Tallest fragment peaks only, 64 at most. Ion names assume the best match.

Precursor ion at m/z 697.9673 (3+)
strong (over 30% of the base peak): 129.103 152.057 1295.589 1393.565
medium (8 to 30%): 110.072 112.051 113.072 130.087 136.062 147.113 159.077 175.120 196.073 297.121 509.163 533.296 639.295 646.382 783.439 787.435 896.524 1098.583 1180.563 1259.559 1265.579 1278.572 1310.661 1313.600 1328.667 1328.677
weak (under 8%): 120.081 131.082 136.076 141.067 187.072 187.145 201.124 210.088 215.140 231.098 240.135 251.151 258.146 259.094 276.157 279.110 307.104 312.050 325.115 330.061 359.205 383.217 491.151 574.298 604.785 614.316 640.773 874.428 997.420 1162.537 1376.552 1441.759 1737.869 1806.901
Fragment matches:
mz,ion
147.11,y1 +K
276.16,y2 +E
533.30,y4 +EK
646.38,y5 +L
783.44,y6 +H
896.52,y7 +I
1098.58,y9 +SD
614.32,y10 2+ +E
1328.67,y11 +T
1441.76,y12 +L
159.08,b2 +AS
129.10,y1-H2O
130.09,y1-NH3
258.15,y2-H2O
383.22,y6-H2O 2+
1310.66,y11-H2O
141.07,b2-H2O
131.08,a2
110.07,imm H
Plausible peptides: {"ASS[+79.9663]S[+79.9663]GTLTESDIHLEKEK": "70%", "AS[+79.9663]S[+79.9663]SGTLTESDIHLEKEK": "10%", "AS[+79.9663]SS[+79.9663]GTLTESDIHLEKEK": "10%", "ASS[+79.9663]SGT[+79.9663]LTESDIHLEKEK": "5%"}
Too few site-determining ions to place the modification firmly.
Organism: Exaiptasia diaphana

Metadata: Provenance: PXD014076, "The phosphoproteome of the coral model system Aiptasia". Organism: Exaiptasia diaphana. The sample: material: whole anemones; extract: TiO2 phosphopeptide enrichment after high pH fractionation. Proteins were proteolysed with trypsin. Fragment peaks have been charge-reduced to 1+ wherever their charge could be determined.